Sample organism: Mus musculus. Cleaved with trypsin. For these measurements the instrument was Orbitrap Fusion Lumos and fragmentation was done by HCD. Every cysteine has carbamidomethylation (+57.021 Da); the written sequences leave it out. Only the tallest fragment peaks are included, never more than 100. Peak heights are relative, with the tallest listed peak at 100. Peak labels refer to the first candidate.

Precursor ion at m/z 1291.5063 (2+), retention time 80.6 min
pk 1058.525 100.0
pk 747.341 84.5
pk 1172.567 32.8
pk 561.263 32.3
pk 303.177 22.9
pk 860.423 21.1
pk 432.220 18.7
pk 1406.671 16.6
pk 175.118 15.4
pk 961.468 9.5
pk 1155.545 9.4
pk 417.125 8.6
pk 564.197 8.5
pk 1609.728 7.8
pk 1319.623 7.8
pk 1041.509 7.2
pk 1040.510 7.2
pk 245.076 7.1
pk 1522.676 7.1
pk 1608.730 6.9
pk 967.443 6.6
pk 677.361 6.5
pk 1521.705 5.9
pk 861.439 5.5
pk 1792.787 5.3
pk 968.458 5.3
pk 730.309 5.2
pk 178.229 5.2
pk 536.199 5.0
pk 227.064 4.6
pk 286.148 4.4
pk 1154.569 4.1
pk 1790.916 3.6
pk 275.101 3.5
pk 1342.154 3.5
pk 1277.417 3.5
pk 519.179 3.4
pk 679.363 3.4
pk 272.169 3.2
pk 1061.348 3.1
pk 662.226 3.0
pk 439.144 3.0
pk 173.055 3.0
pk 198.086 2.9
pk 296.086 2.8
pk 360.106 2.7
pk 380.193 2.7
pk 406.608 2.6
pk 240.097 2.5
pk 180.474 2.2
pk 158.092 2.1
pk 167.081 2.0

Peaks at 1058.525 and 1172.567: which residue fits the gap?
The spacing comes out at 114.042. That corresponds to asparagine (N), residue mass 114.043.

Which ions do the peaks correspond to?
175.12 (y1 +R), 303.18 (y2 +Q), 432.22 (y3 +E), 561.26 (y4 +E), 747.34 (y5 +W), 860.42 (y6 +L), 961.47 (y7 +T), 1058.53 (y8 +P), 1172.57 (y9 +N), 1319.62 (y10 +F), 1406.67 (y11 +S), 1521.71 (y12 +D), 1608.73 (y13 +S), 173.06 (b2 +GD), 417.13 (b4 +ED), 564.20 (b5 +F), 158.09 (y1-NH3), 286.15 (y2-NH3), 730.31 (y5-NH3), 1040.51 (y8-H2O), 1041.51 (y8-NH3), 1154.57 (y9-H2O), 1155.55 (y9-NH3), 1792.79 (y15-H3PO4), 536.20 (a5), 227.06 (int. DE-H2O), 245.08 (int. DE), 360.11 (int. DED), 1609.73 (y13 13C)

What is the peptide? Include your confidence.
  GDEDFQS(ph)DSDSFNPTLWEEQR - good

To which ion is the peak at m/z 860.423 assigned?
Ion: y6. m/z: 860.423. Corresponds to the last 6 residues (LWEEQR), charge 1+.

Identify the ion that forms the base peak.
m/z 1058.525: y8, the last 8 residues (PTLWEEQR), charge 1+.

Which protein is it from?
Leucine-rich repeat-containing protein 7 (Lrrc7, Q80TE7), residues 433 to 453.